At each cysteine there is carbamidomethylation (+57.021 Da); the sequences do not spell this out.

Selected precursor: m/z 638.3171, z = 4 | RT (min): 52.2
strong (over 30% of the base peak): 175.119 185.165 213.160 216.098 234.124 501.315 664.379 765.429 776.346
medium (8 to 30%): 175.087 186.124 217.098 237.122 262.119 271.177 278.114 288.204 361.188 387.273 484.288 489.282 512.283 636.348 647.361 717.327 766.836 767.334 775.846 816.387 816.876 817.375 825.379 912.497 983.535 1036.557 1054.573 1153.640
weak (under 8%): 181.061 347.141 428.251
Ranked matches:
- IVSQMENESNQHVAAFTYNVLR [0.99]
Mods: none
Molecular formula: C110H172N32O36S
Matched intensity: 70%
Bonds covered: 12 of 21
Observed mass: 2549.239 Da
Specificity: one end was not made by the enzyme
Residues whose order the peaks leave open: I1-V2, S3-Q4, M5-H12
What each peak is: 175.12 y_1, 288.20 y_2, 387.27 y_3, 501.32 y_4, 664.38 y_5, 765.43 y_6, 912.50 y_7, 983.54 y_8, 1054.57 y_9, 1153.64 y_10, 213.16 b_2, 428.25 b_4, 271.18 y_2-NH3, 484.29 y_4-NH3, 1036.56 y_9-H2O, 775.85 b_14-NH3++, 185.17 a_2, 216.10 internal SQ, 278.11 internal YN, 347.14 internal SQM, 776.35 b_14-NH3++ isotope

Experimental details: Proteolysis was carried out with trypsin. Ions fragmented via HCD.